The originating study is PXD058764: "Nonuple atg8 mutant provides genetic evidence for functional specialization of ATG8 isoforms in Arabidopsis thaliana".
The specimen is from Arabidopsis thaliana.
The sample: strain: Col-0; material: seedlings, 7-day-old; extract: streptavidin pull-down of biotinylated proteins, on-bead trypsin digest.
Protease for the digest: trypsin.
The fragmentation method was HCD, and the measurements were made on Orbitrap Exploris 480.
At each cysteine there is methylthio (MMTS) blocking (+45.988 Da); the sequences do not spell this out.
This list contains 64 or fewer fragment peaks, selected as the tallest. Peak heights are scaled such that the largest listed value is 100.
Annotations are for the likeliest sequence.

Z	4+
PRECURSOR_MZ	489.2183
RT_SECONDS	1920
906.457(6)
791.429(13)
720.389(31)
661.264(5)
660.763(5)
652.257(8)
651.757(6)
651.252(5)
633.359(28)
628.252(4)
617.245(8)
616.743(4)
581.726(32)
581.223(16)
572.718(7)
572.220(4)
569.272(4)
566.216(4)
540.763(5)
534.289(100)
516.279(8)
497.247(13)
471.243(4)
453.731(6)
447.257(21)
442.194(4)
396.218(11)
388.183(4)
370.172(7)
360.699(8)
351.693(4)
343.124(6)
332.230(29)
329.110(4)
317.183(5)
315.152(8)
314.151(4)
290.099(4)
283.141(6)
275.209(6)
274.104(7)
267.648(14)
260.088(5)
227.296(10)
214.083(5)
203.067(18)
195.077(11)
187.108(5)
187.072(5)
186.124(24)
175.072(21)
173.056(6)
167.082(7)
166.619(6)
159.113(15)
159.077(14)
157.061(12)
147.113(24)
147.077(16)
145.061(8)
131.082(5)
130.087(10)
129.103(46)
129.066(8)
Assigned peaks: y1 +K = 147.11, y2 +K = 275.21, y3 +G = 332.23, y3^2 = 166.62, y4 +D = 447.26, y5 +S = 534.29, y5^2 = 267.65, y6 +V = 633.36, y6^2 = 317.18, y7 +S = 720.39, y7^2 = 360.70, y8 +A = 791.43, y8^2 = 396.22, y9 +D = 906.46, y9^2 = 453.73, y10^2 +S = 497.25, y11^2 +S = 540.76, y12^2 +G = 569.27, b2 +SS = 175.07, y1-18 = 129.10, y1-17 = 130.09, y5-18 = 516.28, y7-18^2 = 351.69, b2-18 = 157.06, a2 = 147.08, int(AS-28) = 131.08, int(GS) = 145.06, int(AS) = 159.08, int(SV-28) = 159.11, int(DG) = 173.06, int(GK) = 186.12, int(DA) = 187.07, int(SV) = 187.11, int(SD) = 203.07, int(SDG) = 260.09, int(SDA) = 274.10, int(SSD) = 290.10, int(SDGK) = 388.18
Candidate: SSTTTISDGSSDASVSDGKK with an aluminium ion in place of three protons (+23.958 Da) (unlocalised)
Confidence: probable, 90%
Neutral mass: 1952.844 Da